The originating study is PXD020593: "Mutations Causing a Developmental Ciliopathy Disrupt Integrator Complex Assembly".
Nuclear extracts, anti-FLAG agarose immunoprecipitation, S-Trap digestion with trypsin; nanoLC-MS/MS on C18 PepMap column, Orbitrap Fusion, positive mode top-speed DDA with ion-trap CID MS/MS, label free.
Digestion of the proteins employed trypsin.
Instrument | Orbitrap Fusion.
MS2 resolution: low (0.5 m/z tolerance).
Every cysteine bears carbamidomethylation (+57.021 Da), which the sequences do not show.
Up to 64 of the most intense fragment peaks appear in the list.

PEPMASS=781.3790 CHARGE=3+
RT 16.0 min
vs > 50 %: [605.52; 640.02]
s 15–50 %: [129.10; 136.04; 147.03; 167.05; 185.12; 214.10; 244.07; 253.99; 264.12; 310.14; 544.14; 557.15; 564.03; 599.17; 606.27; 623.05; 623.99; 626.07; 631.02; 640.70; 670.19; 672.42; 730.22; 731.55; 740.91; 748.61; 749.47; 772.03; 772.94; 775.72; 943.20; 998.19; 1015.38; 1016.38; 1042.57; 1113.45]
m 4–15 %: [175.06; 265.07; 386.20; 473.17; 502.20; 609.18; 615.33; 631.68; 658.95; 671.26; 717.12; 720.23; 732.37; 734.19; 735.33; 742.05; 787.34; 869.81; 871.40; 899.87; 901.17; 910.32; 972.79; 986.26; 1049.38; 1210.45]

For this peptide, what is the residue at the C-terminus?
Lysine, K.

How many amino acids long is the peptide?
22 residues long.

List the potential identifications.
KSAEKPTDAAMDVDNVAPEEPK 0.99

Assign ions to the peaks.
* 129.10 = y1-H2O
* 147.03 = y1
* 244.07 = y2
* 502.20 = y4
* 544.14 = b5
* 599.17 = y5
* 670.19 = y6
* 672.42 = y12++
* 730.22 = b14++
* 787.34 = b15++
* 899.87 = y17++
* 910.32 = b9-H2O
* 998.19 = y9

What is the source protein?
Smallminded, isoform A (smid, Q9VS62, Drosophila melanogaster), residues 569 to 590.

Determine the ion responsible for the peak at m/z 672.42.
At m/z 672.42: y12++, corresponding to the last 12 residues (MDVDNVAPEEPK), charge 2+.

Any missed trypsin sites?
n = 1; after K1.

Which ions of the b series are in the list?
b5, b14 and b15.